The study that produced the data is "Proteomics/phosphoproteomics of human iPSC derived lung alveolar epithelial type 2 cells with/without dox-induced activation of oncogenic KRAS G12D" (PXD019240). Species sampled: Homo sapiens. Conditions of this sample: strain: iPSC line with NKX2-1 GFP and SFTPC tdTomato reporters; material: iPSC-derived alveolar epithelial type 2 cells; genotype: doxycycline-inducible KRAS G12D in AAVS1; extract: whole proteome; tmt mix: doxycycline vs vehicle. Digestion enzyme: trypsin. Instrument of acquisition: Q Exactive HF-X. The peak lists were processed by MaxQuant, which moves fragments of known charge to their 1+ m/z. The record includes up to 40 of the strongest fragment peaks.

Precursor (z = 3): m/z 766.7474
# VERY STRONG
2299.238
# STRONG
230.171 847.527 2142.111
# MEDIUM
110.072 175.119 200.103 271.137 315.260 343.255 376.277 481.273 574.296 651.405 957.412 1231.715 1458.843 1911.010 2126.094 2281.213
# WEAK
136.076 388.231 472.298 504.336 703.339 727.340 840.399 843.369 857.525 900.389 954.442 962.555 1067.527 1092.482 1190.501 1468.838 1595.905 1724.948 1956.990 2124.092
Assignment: (+229.16)-IEC(+57.02)EIK(+229.16)INHEGEVNR
Certainty: very strong
Lower-ranked matches: none close
Modified residues: a TMT 6/10/11-plex tag on the N-terminus, carbamidomethylation on C3 and a TMT 6/10/11-plex tag on K6
Elemental formula: C92[13C]8H166N26[15N]2O31S
Error: +0.0 ppm
Bond coverage: 9 of 14
Protein: Histone-binding protein RBBP7 (RBBP7, Q16576)
Residues: 114-128
Taxon: Homo sapiens
Precursor neutral mass: 2297.220 Da
Stretches of unproven order: C3-K6, G11-E12, V13-N14
Labelled peaks: 110.072 = imm(H), 175.119 = y1, 230.171 = whole tag, 315.260 = a1, 343.255 = b1, 388.231 = y3, 472.298 = b2, 574.296 = y5, 703.339 = y6, 840.399 = y7, 954.442 = y8, 1067.527 = y9, 1231.715 = b6, 1458.843 = b8, 1595.905 = b9, 1724.948 = b10, 1911.010 = b12